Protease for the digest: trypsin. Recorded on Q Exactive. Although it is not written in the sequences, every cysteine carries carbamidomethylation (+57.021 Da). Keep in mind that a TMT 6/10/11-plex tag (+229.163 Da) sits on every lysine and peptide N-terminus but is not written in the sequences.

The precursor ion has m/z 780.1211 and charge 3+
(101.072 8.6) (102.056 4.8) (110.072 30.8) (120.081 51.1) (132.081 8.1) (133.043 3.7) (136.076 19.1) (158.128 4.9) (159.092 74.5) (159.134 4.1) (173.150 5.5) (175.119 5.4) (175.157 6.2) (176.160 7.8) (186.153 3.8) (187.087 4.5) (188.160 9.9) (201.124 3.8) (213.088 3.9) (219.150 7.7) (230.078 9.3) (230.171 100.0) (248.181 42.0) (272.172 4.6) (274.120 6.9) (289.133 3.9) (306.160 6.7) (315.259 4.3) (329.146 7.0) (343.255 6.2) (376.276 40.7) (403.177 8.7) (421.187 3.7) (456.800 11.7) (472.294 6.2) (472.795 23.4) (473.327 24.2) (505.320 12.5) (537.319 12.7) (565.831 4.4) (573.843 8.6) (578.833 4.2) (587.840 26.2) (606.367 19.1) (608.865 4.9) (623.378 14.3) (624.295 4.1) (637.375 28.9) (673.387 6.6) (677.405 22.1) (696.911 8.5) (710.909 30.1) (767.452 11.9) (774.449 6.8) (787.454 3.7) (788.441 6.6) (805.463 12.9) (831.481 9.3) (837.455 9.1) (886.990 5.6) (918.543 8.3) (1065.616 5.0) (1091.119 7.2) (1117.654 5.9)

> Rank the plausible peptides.
LEKDETVFLQATEK
Assignment confidence: very strong, 99%

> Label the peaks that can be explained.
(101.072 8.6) [immonium Q] (102.056 4.8) [immonium E] (110.072 30.8) [?] (120.081 51.1) [immonium F] (132.081 8.1) [?] (133.043 3.7) [?] (136.076 19.1) [?] (158.128 4.9) [?] (159.092 74.5) [?] (159.134 4.1) [?] (173.150 5.5) [?] (175.119 5.4) [?] (175.157 6.2) [?] (176.160 7.8) [?] (186.153 3.8) [?] (187.087 4.5) [?] (188.160 9.9) [?] (201.124 3.8) [int TV] (213.088 3.9) [?] (219.150 7.7) [?] (230.078 9.3) [?] (230.171 100.0) [intact tag] (248.181 42.0) [?] (272.172 4.6) [?] (274.120 6.9) [?] (289.133 3.9) [?] (306.160 6.7) [?] (315.259 4.3) [a1] (329.146 7.0) [?] (343.255 6.2) [b1] (376.276 40.7) [y1] (403.177 8.7) [?] (421.187 3.7) [?] (456.800 11.7) [?] (472.294 6.2) [b2] (472.795 23.4) [b4^2] (473.327 24.2) [?] (505.320 12.5) [y2] (537.319 12.7) [b5^2] (565.831 4.4) [?] (573.843 8.6) [y8-18^2] (578.833 4.2) [b6-18^2] (587.840 26.2) [b6^2] (606.367 19.1) [y3] (608.865 4.9) [?] (623.378 14.3) [?] (624.295 4.1) [?] (637.375 28.9) [b7^2] (673.387 6.6) [?] (677.405 22.1) [y4] (696.911 8.5) [?] (710.909 30.1) [b8^2] (767.452 11.9) [b9^2] (774.449 6.8) [precursor-17^3] (787.454 3.7) [y5-18] (788.441 6.6) [y5-17] (805.463 12.9) [y5] (831.481 9.3) [b10^2] (837.455 9.1) [?] (886.990 5.6) [?] (918.543 8.3) [y6] (1065.616 5.0) [y7] (1091.119 7.2) [?] (1117.654 5.9) [?]

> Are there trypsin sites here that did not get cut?
1 in total, after K3.

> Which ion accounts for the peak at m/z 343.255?
The peak at m/z 343.255 is assigned to b1, which represents the first residue (L), charge 1+.